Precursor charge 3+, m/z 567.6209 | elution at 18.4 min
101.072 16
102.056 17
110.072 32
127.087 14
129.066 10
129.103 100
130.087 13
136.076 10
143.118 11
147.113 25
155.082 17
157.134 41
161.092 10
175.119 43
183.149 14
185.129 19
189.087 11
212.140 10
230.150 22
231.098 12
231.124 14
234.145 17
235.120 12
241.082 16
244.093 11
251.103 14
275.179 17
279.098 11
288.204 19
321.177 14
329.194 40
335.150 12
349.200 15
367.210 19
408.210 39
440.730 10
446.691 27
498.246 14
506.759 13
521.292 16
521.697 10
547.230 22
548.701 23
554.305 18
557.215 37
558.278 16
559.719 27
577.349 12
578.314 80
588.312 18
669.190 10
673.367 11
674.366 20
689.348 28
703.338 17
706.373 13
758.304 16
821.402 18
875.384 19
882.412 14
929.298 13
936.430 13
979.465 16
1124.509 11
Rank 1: TKHPLSTDDQGLSSSK (0.99)
Formula: C70H117N21O28
Precursor mass error: +1.9 ppm
Intensity explained: 43%
Backbone bonds with an ion: 12 of 15
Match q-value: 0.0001
Protein: Terminal uridylyltransferase 7 (Tut7, Q5BLK4)
Residues: 756-771
Protein's organism: Mus musculus
Observed mass: 1699.841 Da
Peak assignments:
- 147.113: y1 +K
- 234.145: y2 +S
- 321.177: y3 +S
- 161.092: y3++
- 408.210: y4 +S
- 521.292: y5 +L
- 578.314: y6 +G
- 706.373: y7 +Q
- 821.402: y8 +D
- 936.430: y9 +D
- 1124.509: y11 +ST
- 230.150: b2 +TK
- 367.210: b3 +H
- 577.349: b5 +PL
- 440.730: b8++ +STD
- 498.246: b9++ +D
- 129.103: y1-H2O
- 130.087: y1-NH3
- 689.348: y7-NH3
- 212.140: b2-H2O
- 349.200: b3-H2O
- 101.072: Imm-Q
- 110.072: Imm-H

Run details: Taxonomy: Mus musculus. Sample conditions: strain: T. gondii ME49 expressing GFP and luciferase; material: bone marrow-derived dendritic cells; treatment: Toxoplasma gondii infection; time: 2 h post-infection. enzyme=trypsin. Mass spectrometer: Q Exactive HF. Fragmentation method: HCD.